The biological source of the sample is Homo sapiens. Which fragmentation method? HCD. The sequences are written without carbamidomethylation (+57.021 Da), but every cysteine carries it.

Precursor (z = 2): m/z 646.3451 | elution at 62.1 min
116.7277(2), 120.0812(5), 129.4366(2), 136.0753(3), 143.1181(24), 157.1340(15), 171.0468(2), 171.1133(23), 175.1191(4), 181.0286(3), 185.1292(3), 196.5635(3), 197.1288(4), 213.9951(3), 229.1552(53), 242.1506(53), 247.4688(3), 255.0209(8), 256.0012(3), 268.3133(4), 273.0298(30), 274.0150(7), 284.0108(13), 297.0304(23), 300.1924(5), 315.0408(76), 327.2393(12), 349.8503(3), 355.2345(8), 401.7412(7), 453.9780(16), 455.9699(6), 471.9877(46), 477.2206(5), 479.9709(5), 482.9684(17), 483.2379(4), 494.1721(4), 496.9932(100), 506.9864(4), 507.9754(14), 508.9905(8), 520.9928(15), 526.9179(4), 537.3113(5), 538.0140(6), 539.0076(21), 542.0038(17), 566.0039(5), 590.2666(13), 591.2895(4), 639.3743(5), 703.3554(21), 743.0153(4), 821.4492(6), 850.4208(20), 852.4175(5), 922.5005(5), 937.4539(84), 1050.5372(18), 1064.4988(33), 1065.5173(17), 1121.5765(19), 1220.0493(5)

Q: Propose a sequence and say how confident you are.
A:
#1 GIAISFLNWDR | almost certain

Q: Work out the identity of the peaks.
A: imm F at 120.0812 | a2 at 143.1181 | b2 at 171.1133 | y1 at 175.1191 | b3 at 242.1506 | a4 at 327.2393 | b4 at 355.2345 | y4 at 590.2666 | y5 at 703.3554 | y6 at 850.4208 | y7 at 937.4539 | y8 at 1050.5372 | y9 at 1121.5765

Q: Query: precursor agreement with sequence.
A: The m/z should be 646.3433 in theory, so the error is +2.8 ppm.

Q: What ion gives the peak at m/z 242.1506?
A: The signal at m/z 242.1506 corresponds to b3, namely the first 3 residues (GIA), charge 1+.